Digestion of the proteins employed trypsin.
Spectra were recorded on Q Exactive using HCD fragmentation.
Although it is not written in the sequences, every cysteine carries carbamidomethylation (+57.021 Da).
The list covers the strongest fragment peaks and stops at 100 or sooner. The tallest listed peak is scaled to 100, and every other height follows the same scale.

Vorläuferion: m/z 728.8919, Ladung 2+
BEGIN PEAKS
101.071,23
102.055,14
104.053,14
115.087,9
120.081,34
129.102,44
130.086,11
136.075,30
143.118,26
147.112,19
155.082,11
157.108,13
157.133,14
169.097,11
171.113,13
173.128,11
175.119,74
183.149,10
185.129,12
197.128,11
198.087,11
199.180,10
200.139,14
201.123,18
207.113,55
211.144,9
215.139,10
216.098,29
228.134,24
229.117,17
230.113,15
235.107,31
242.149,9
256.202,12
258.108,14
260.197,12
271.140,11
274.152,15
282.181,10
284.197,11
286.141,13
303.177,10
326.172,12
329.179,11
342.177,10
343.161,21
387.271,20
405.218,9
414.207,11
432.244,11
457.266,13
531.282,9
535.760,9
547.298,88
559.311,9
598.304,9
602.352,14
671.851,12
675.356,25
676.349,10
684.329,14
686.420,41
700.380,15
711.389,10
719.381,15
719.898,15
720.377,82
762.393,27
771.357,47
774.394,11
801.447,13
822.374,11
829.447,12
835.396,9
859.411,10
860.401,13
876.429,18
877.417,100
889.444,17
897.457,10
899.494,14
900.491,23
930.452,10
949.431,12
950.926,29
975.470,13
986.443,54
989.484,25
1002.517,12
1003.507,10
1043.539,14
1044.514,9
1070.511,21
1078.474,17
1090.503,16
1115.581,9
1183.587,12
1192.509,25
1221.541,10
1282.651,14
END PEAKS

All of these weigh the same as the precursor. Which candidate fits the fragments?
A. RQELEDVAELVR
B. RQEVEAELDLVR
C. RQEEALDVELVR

A, peptide RQELEDVAELVR. Matched b and y fragment ions: 9 for A, 7 for B and 7 for C.

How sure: firm, 99%
Annotation: [(720.38, "precursor-17(2+)"), (175.12, "y1"), (771.36, "b6"), (686.42, "y6"), (101.07, "Imm-Q"), (1070.51, "b9"), (387.27, "y3"), (102.06, "Imm-E"), (157.11, "y1-18"), (801.45, "y7"), (1183.59, "b10"), (414.21, "b3"), (535.76, "b9(2+)")]